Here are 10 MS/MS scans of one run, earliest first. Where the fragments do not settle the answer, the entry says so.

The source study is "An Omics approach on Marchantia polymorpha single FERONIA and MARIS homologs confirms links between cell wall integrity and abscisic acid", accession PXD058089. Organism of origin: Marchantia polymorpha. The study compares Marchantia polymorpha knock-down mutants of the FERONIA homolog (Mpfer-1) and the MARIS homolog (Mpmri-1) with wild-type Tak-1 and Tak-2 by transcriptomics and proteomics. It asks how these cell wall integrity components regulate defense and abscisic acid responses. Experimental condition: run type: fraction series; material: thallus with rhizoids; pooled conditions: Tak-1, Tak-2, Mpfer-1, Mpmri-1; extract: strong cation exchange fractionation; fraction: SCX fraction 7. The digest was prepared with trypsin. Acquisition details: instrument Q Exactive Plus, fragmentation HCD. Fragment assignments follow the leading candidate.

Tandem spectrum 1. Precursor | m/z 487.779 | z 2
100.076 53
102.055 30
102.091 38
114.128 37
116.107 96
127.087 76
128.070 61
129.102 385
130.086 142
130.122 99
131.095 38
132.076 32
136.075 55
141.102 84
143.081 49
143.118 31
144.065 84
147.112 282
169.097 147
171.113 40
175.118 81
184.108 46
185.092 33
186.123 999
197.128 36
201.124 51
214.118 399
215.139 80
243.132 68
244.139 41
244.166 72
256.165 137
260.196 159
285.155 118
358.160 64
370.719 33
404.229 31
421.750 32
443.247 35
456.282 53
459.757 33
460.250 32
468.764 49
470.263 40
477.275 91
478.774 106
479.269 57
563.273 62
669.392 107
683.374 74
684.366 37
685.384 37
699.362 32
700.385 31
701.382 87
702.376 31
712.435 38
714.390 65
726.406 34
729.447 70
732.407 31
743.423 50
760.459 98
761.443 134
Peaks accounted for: no assignments
Putative peptide: no peptide assigned

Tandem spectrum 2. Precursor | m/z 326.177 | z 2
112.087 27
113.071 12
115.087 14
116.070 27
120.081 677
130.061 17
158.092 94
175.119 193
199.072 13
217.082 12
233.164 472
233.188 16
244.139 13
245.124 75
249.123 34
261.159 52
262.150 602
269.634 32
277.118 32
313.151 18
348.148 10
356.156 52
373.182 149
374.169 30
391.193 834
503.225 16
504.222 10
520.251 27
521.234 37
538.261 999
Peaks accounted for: no assignments
Putative peptide: no peptide assigned

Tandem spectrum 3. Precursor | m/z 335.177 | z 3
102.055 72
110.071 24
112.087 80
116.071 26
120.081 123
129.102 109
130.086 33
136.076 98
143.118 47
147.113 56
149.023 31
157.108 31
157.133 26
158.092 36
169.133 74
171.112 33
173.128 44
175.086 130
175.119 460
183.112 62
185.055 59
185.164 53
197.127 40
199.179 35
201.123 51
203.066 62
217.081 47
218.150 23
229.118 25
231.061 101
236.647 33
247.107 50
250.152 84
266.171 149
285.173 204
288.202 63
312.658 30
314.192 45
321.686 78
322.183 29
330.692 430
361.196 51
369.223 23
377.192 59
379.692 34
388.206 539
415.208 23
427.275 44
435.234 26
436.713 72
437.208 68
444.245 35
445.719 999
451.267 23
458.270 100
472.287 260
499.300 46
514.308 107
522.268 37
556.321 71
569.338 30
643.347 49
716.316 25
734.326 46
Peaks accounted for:
Imm-E	102.055
Imm-R-17	112.087
y1-18	157.108
y1-17	158.092
y1	175.119
a2	201.123
int. DD-28	203.066
int. ES	217.081
b2	229.118
int. DD	231.061
y4(2+)	266.171
y2-17	314.192
y5-18(2+)	321.686
y5-17(2+)	322.183
y5(2+)	330.692
y6-17(2+)	379.692
y6(2+)	388.206
b7(2+)	415.208
y3-17	427.275
y7-18(2+)	436.713
y7-17(2+)	437.208
y7(2+)	445.719
y4-17	514.308
y5-17	643.347
Putative peptide: LDDESLRR, probability 95%
Explained intensity: 60%

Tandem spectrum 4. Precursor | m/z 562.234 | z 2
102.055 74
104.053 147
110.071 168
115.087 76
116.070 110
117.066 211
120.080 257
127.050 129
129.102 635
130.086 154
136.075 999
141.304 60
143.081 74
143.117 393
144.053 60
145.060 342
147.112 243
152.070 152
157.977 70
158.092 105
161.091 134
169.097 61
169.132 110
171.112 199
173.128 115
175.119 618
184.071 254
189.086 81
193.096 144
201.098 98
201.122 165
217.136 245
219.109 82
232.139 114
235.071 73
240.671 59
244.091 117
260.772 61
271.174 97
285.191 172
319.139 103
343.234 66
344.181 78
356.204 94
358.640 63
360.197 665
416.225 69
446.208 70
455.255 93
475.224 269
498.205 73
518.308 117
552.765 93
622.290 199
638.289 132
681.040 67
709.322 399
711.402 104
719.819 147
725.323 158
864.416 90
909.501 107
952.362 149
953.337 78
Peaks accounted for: no assignments
Putative peptide: not identified

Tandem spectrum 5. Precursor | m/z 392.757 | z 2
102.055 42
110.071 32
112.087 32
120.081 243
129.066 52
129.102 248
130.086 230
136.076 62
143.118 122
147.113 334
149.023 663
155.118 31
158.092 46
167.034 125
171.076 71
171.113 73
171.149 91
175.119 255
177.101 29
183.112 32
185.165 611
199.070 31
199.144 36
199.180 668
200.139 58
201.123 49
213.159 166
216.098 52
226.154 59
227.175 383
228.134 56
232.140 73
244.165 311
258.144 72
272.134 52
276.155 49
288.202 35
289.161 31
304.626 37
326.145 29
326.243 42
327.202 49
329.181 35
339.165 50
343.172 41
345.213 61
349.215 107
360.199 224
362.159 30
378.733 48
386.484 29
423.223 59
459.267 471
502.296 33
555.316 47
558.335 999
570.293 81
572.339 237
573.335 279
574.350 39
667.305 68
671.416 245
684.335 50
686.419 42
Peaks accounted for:
Imm-R-17	112.087
y1-17	158.092
y1	175.119
a2	199.180
b2	227.175
y2-17	272.134
y2	289.161
b3	326.243
y3-17	343.172
y3	360.199
y4	459.267
y5	558.335
y6	671.416
Putative peptide: LLVVANR, probability 95%
Explained intensity: 39%

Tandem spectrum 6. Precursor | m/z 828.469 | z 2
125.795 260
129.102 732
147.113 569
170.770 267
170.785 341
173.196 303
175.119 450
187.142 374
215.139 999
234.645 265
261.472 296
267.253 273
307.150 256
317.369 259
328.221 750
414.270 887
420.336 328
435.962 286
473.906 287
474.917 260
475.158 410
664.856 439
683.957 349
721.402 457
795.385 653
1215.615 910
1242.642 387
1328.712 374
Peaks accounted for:
y1-18	129.102
y1	147.113
a2	187.142
b2	215.139
b3	328.221
y4	414.270
y13(2+)	664.856
y14(2+)	721.402
y13	1328.712
Putative peptide: TLLLSDNKNTAAPAVK, probability 90%
Explained intensity: 45%

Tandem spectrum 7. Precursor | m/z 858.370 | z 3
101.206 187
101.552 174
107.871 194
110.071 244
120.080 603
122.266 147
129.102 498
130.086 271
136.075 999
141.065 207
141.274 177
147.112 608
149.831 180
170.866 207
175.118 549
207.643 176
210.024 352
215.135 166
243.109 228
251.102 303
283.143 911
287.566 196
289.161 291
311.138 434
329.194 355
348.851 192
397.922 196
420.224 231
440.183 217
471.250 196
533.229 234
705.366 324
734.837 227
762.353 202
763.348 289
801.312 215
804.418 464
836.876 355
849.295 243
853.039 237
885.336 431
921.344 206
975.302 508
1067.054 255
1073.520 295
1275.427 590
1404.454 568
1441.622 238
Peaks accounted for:
Imm-H	110.071
Imm-F	120.080
y1-18	129.102
y1-17	130.086
Imm-Y	136.075
y1	147.112
a2	251.102
y3	420.224
y8(2+)	471.250
y6	705.366
y13(2+)	734.837
y14(2+)	763.348
y7	804.418
y15(2+)	836.876
b16(2+)	885.336
Putative peptide: DYEGGHNQFGPDEDAHVIGDC[+57.0215]IK, probability 90%
Explained intensity: 39%

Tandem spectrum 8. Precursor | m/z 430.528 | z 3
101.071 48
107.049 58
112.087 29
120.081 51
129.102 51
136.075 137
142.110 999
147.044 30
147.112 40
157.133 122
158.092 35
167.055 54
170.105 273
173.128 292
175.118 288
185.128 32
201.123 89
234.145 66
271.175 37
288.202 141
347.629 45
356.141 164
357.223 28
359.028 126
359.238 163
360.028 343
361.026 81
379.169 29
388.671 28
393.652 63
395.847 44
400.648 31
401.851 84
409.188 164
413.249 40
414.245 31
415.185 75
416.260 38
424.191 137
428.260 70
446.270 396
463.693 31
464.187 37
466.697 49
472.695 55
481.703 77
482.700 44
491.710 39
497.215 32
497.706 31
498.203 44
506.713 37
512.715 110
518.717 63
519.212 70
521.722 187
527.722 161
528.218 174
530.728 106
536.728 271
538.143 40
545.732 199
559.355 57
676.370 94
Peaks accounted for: no assignments
Putative peptide: no peptide assigned

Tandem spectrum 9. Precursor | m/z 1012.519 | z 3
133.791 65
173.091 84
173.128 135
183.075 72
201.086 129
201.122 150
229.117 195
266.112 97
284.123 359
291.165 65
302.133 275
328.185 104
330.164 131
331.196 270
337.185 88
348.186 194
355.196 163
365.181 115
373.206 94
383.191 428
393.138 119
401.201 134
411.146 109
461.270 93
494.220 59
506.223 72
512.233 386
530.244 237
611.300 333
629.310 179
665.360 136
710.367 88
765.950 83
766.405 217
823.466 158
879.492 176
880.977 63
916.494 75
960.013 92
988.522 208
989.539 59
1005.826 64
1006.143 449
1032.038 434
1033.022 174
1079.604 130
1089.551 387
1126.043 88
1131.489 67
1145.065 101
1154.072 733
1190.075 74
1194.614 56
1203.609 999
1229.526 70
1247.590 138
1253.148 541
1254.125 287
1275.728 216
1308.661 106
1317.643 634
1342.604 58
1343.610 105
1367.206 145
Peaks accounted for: no assignments
Putative peptide: unidentified

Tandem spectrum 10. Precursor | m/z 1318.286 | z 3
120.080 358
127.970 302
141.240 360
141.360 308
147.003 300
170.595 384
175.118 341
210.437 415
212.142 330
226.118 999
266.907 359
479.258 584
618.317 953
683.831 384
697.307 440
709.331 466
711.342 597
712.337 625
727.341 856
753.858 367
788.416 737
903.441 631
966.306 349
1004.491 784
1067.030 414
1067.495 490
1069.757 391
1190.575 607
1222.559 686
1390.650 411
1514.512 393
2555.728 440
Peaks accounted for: no assignments
Putative peptide: none found